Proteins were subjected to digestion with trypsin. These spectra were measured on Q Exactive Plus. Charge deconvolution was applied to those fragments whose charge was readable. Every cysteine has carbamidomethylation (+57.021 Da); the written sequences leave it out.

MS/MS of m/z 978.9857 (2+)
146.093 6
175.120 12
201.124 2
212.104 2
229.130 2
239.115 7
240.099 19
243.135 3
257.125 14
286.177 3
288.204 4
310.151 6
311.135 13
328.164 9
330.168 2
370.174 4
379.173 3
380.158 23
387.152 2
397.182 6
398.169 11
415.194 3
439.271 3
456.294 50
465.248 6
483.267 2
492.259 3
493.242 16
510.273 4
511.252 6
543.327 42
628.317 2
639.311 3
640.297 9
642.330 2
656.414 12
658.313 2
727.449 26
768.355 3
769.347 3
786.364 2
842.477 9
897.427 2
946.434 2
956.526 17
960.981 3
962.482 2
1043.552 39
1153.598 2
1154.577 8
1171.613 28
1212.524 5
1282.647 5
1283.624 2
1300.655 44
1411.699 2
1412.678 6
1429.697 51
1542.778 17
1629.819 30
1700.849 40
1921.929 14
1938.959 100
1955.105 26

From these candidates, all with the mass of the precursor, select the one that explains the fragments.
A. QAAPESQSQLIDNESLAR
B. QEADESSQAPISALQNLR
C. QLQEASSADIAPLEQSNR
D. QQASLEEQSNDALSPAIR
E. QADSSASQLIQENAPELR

QQASLEEQSNDALSPAIR, option D.

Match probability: 99%
Ions assigned: 175.120 y1 | 288.204 y2 | 456.294 y4 | 543.327 y5 | 656.414 y6 | 727.449 y7 | 842.477 y8 | 956.526 y9 | 1043.552 y10 | 1171.613 y11 | 1300.655 y12 | 1429.697 y13 | 1542.778 y14 | 1629.819 y15 | 1700.849 y16 | 257.125 b2 | 328.164 b3 | 415.194 b4 | 786.364 b7 | 439.271 y4-NH3 | 1153.598 y11-H2O | 1154.577 y11-NH3 | 1282.647 y12-H2O | 1283.624 y12-NH3 | 1411.699 y13-H2O | 1412.678 y13-NH3 | 239.115 b2-H2O | 240.099 b2-NH3 | 310.151 b3-H2O | 311.135 b3-NH3 | 397.182 b4-H2O | 398.169 b4-NH3 | 510.273 b5-H2O | 511.252 b5-NH3 | 639.311 b6-H2O | 640.297 b6-NH3 | 768.355 b7-H2O | 769.347 b7-NH3 | 1212.524 b11-H2O | 229.130 a2 | 201.124 int. SL | 243.135 int. LE | 330.168 int. SLE | 387.152 int. EEQ